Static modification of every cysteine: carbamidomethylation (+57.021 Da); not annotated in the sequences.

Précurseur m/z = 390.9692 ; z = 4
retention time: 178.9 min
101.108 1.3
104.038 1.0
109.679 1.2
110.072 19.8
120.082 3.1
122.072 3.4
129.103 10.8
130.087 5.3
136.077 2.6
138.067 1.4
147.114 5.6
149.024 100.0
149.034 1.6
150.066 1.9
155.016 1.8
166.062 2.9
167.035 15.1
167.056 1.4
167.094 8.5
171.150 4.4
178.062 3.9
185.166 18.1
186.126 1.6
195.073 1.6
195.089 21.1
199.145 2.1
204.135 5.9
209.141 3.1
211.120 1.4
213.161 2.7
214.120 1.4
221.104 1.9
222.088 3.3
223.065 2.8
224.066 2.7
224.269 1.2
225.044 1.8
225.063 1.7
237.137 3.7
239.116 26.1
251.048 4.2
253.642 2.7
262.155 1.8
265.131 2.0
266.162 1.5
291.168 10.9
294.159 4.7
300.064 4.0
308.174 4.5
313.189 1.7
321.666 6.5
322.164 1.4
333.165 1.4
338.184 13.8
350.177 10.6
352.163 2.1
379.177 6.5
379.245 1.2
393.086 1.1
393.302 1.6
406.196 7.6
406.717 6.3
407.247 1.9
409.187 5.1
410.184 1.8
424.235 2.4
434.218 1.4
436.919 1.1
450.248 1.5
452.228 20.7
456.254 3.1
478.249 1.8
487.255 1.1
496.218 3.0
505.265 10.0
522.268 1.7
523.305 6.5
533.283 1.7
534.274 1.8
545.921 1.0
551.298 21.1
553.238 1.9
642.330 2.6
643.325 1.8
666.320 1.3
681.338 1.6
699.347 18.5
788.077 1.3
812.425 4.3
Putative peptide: THVNVVVIGHVDSGK, confident
Modified residues: none
Precursor error: +3.6 ppm
Share of listed intensity explained: 59%
Bond coverage: 13 of 14
Protein: Elongation factor 1-alpha 1 (TEF1, P0CY35)
Organism: Candida albicans
Neutral mass: 1559.848 Da
Residues whose order the peaks leave open: T1-H2
Peak annotations: 101.11 Imm-K; 110.07 Imm-H; 129.10 y1-H2O; 130.09 y1-NH3; 147.11 y1; 171.15 internal VV-CO; 185.17 internal VI-CO; 186.13 y2-H2O; 195.09 y4-NH3²⁺; 199.15 internal VV; 204.14 y2; 209.14 internal HV-CO; 211.12 a2; 213.16 internal VI; 214.12 internal VN; 221.10 b2-H2O; 237.14 internal HV; 239.12 b2; 291.17 y3; 294.16 internal GHV; 308.17 internal IGH; 313.19 internal VNV; 321.67 y6²⁺; 338.18 b3; 350.18 y7²⁺; 352.16 internal HVD; 406.20 y4; 406.72 y8²⁺; 409.19 internal GHVD; 424.24 b12³⁺; 434.22 b4-H2O; 450.25 internal HVNV; 452.23 b4; 456.25 y9²⁺; 487.26 y5-H2O; 505.27 y5; 523.31 a5; 533.28 b5-H2O; 534.27 b5-NH3; 551.30 b5; 642.33 y6; 681.34 y7-H2O; 699.35 y7; 812.43 y8

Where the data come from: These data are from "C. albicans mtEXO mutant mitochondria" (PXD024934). The specimen is from Candida albicans. Enzyme: trypsin. Precursors were fragmented using HCD; instrument: LTQ Orbitrap Elite.